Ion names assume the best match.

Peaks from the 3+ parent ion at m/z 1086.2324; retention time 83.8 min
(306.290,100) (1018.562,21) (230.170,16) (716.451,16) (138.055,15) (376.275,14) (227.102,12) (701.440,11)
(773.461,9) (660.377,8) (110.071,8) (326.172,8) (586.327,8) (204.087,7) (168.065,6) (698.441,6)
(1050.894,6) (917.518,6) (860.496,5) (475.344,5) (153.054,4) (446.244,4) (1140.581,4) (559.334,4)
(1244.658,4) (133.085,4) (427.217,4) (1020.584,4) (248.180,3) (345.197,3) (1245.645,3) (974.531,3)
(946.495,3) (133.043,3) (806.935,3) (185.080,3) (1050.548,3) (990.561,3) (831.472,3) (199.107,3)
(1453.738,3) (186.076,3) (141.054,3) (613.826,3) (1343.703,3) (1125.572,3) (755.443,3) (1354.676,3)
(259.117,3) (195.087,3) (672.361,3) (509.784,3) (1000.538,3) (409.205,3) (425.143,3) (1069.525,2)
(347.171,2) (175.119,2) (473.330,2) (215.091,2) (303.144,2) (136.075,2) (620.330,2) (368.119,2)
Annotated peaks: -
Sequence: no confident match

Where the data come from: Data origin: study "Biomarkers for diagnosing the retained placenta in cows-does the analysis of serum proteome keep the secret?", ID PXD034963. The sample material stems from Bos taurus. Conditions of this sample: material: serum; time: 12-24 h after calving; mixed groups: retained placenta and physiologic puerperium samples plus pooled internal standard. Digestion enzyme: trypsin. The data come from Q Exactive.